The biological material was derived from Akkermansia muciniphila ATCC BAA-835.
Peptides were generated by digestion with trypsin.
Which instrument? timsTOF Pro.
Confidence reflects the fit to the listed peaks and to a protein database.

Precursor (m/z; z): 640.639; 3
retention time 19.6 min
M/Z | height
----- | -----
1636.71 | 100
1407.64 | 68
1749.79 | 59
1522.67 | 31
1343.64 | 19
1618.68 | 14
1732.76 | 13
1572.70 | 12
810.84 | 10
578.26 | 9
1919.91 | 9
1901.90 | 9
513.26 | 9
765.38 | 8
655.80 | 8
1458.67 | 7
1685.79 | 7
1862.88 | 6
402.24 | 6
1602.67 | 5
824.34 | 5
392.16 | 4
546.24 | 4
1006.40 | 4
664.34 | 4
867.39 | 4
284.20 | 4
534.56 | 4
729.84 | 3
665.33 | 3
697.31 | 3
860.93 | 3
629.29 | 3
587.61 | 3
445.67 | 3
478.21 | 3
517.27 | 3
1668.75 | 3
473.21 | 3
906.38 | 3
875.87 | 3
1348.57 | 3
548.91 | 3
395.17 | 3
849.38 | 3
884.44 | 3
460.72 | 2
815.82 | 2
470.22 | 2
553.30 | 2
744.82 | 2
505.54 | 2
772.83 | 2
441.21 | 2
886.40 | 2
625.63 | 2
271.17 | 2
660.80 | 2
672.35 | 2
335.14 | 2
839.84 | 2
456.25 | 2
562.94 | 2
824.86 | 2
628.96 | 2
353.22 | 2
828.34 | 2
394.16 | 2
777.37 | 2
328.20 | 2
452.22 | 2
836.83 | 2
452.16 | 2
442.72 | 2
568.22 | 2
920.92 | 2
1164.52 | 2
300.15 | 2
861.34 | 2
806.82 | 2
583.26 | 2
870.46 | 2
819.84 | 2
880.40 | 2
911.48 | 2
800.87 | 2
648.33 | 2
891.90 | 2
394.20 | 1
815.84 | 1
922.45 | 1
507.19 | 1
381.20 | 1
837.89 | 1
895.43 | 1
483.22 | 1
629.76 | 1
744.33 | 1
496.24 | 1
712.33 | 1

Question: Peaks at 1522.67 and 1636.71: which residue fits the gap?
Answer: Observed 114.04, residue mass 114.04, matched to asparagine (N).

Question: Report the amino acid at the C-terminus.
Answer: R, arginine.

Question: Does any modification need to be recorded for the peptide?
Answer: Yes, record oxidation on M8.

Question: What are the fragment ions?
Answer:
402.24 y3 +INR
517.27 y4 +D
664.34 y5 +F
765.38 y6 +T
655.80 y10++
1407.64 y11 +P
1522.67 y12 +D
1636.71 y13 +N
546.24 y13+++
1749.79 y14 +I
1862.88 y15 +L
284.20 b3 +GLI
513.26 b5 +ND
884.44 y7-H2O
442.72 y7-H2O++
1343.64 y11-CH4SO
1458.67 y12-CH4SO
1572.70 y13-CH4SO
1618.68 y13-H2O
1685.79 y14-CH4SO
1732.76 y14-NH3
496.24 b5-NH3
392.16 internal PFM(+15.99)
507.19 internal DPFM(+15.99)

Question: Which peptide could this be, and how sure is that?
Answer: GLINDPFM(+15.99)NHTFDINR [99%]